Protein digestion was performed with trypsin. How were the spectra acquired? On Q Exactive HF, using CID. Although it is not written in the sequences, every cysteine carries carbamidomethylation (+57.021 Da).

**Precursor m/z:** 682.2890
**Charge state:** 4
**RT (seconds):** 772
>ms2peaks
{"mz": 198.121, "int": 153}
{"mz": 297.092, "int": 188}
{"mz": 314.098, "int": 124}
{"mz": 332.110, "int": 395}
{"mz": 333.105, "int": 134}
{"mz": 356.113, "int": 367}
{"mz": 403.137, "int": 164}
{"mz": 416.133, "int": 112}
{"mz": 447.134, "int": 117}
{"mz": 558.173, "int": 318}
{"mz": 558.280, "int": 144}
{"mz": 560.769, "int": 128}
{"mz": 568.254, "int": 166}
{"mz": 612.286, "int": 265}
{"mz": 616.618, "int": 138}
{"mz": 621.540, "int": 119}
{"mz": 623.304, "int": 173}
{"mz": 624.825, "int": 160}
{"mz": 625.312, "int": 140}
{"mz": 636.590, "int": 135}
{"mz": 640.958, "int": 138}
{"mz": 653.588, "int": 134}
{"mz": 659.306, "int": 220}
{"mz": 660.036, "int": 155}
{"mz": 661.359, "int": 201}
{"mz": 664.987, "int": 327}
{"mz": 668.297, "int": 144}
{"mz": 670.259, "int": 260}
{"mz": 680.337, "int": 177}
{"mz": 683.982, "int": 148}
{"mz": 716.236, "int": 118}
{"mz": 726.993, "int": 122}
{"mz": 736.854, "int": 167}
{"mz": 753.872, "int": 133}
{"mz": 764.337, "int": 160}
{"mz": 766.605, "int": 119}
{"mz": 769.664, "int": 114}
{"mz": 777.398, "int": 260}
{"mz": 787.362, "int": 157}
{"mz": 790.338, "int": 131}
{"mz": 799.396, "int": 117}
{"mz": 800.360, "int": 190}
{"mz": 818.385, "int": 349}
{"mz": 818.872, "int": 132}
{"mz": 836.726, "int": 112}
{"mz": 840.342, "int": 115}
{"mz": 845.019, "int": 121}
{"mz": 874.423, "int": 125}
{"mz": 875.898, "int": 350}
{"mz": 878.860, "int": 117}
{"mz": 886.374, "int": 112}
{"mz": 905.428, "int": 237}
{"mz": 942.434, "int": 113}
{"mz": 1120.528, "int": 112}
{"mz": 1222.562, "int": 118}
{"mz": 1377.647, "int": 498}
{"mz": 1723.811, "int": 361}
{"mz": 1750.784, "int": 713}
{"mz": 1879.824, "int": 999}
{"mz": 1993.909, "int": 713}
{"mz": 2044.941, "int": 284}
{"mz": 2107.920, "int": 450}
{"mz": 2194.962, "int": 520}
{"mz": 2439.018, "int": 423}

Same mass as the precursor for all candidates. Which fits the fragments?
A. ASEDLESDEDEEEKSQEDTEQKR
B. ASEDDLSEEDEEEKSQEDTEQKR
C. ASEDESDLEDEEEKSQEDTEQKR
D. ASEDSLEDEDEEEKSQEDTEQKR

ASEDESDLEDEEEKSQEDTEQKR (C).

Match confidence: 99%
Assignments: 314.098 is int. SED-H2O; 332.110 is int. SED; 560.769 is y9++; 624.825 is y10++; 661.359 is y5; 680.337 is y11-H2O++; 716.236 is b7-H2O; 818.385 is y13++; 875.898 is y14++; 905.428 is y7; 1120.528 is y9; 1377.647 is y11; 1750.784 is y14; 1879.824 is y15; 2107.920 is y17; 2194.962 is y18; 2439.018 is y20